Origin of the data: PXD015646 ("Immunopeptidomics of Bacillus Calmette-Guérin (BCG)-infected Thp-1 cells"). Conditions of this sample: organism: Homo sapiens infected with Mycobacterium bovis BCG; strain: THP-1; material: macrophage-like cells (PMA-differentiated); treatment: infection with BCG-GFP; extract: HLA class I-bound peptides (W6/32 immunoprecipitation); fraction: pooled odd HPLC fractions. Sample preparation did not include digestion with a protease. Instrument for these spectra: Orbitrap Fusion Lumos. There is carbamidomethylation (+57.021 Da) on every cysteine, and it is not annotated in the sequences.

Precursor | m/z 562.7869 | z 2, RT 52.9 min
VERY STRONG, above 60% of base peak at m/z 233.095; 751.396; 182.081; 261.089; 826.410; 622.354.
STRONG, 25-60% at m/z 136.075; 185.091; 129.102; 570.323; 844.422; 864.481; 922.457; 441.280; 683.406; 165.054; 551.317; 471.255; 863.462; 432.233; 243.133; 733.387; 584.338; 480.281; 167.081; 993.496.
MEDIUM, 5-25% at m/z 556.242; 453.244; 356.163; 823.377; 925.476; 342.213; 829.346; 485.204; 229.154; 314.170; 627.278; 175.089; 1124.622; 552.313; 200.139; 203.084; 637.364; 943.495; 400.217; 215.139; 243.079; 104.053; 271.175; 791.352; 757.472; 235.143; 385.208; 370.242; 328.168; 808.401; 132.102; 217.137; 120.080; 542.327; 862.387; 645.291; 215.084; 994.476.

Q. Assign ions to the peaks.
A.
imm(M)	104.053
imm(Y)	136.075
y1	182.081
int. AK	200.139
int. IE-CO	215.139
a2	233.095
b2-H2O	243.079
int. IE	243.133
b2	261.089
int. AAK	271.175
int. IEA	314.170
int. AAKA	342.213
b3-H2O	356.163
int. AKAV	370.242
int. IEAA	385.208
int. EAAK	400.217
y4	480.281
b4-H2O	485.204
y5	551.317
b5-H2O	556.242
y6	622.354
b6-H2O	627.278
b6	645.291
y7-H2O	733.387
y7	751.396
b8-H2O	826.410
b8	844.422
y8	864.481
b9-H2O	925.476
b9	943.495

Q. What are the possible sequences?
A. EMIEAAKAVY
Confidence: 99%

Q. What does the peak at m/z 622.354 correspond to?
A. You are looking at y6 at m/z 622.354, which corresponds to the last 6 residues (AAKAVY), charge 1+.

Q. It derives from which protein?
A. Alanine--tRNA ligase, cytoplasmic (AARS1, P49588, Homo sapiens), residues 658 to 667.

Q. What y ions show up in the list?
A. y1, y4, y5, y6, y7 and y8.

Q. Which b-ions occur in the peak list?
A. b2, b6, b8 and b9.